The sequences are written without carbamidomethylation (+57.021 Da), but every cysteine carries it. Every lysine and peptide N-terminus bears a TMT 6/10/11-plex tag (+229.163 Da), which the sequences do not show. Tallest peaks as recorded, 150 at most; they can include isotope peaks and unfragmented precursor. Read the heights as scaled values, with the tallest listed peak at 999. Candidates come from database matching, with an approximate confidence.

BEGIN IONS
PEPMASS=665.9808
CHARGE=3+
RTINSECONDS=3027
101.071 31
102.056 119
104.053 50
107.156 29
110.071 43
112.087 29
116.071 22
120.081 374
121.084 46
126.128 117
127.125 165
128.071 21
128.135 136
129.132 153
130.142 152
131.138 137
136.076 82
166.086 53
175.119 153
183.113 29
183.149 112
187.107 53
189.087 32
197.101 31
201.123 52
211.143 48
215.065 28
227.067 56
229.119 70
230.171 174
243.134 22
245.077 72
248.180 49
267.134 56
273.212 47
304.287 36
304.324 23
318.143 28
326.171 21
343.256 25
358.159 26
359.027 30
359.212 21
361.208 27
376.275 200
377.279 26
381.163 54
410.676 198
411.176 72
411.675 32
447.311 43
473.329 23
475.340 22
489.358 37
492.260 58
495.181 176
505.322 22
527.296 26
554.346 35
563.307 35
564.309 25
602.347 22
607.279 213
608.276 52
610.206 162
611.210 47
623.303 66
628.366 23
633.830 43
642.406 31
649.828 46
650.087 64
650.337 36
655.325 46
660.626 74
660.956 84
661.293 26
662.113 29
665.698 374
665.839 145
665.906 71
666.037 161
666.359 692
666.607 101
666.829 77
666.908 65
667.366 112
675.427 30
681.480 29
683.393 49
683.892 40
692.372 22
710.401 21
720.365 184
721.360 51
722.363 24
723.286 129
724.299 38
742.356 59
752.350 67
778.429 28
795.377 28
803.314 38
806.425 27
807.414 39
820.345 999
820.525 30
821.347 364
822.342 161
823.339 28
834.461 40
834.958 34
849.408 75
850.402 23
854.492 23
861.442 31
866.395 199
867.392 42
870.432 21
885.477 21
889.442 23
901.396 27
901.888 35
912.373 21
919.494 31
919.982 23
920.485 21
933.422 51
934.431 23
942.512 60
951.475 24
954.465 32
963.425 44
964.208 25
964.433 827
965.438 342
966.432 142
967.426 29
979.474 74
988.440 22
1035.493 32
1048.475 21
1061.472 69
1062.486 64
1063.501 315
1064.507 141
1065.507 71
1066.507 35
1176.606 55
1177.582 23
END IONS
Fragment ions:
175.119 → y1 +R
495.181 → y3 +CC
610.206 → y4 +D
723.286 → y5 +L
820.345 → y6 +P
410.676 → y6^2
933.422 → y7 +I
361.208 → b1 +M
607.279 → b3 +MD
720.365 → b4 +L
849.408 → b5 +E
964.433 → b6 +D
1063.501 → b7 +V
803.314 → y6-NH3
692.372 → a4
183.149 → int. IP-CO
201.123 → int. DL-CO
211.143 → int. IP
227.067 → int. ED-H2O
229.119 → int. DL
243.134 → int. LE
245.077 → int. ED
326.171 → int. PLD
358.159 → int. DLE
102.056 → imm. E
104.053 → imm. M
112.087 → imm. R-NH3
230.171 → intact tag
126.128 → reporter ion
127.125 → reporter ion
128.135 → reporter ion
129.132 → reporter ion
130.142 → reporter ion
131.138 → reporter ion
411.176 → y6^2 M+1
411.675 → y6^2 M+2
611.210 → y4 M+1
821.347 → y6 M+1
934.431 → y7 M+1
965.438 → b6 M+1
1064.507 → b7 M+1
1065.507 → b7 M+2
1066.507 → b7 M+3
Ranking:
#1 MMDLEDVIPLDCCR, probability 99%
Modified residues: only the fixed ones
Molecular formula: C79[13C]4H139N20[15N]O27S4
Theoretical neutral mass: 1994.9137 Da
Precursor mass error: +3.5 ppm
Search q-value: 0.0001

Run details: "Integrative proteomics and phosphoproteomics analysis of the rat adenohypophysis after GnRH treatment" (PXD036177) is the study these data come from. Material from Rattus norvegicus was analysed. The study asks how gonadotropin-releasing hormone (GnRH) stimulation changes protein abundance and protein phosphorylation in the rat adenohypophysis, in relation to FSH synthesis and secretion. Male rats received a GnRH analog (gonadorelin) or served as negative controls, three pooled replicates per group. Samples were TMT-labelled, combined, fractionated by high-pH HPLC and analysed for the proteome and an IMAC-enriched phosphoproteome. Sample conditions: material: adenohypophysis; multiplexed conditions: negative control and GnRH (gonadorelin) treated. Protein cleavage by trypsin. Run on Q Exactive HF, fragmented with HCD.